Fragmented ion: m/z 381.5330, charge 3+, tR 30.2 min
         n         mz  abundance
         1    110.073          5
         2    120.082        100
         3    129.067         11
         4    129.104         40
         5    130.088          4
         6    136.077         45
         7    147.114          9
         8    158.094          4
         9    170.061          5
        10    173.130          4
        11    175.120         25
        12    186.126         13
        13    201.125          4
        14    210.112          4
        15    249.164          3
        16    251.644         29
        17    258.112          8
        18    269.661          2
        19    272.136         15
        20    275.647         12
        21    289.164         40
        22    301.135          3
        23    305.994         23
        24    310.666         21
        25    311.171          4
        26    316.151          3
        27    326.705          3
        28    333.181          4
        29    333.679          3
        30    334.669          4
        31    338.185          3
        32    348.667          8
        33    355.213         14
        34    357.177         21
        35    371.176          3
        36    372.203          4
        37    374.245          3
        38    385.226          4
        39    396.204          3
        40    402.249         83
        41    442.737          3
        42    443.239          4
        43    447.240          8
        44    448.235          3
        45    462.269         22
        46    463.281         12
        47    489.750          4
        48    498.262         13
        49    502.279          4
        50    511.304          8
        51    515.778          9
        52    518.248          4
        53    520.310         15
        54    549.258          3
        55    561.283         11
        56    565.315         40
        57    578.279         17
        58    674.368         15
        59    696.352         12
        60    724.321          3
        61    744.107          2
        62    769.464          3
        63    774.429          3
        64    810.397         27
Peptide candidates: {"FGKNMYINR": 0.99}
Mods: none
Elemental formula: C51H79N15O13S
Explained intensity: 54%
Cleavages seen: 7 of 8
Protein: Exocyst complex component 6 (EXOC6, Q8TAG9)
Location: 240-248
Neutral mass: 1141.577 Da
Order not fixed by the main ion series: G2-K3
Annotation: 175.120 (y1), 289.164 (y2), 402.249 (y3), 565.315 (y4), 696.352 (y5), 810.397 (y6), 498.262 (y8 2+), 447.240 (b4), 578.279 (b5), 371.176 (b6 2+), 158.094 (y1-NH3), 272.136 (y2-NH3), 385.226 (y3-NH3), 489.750 (y8-NH3 2+), 724.321 (b6-NH3), 186.126 (int GK), 120.082 (imm F), 136.077 (imm Y)

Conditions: Species sampled: Homo sapiens. Digestion was done with trypsin. The peptide ions were fragmented by HCD.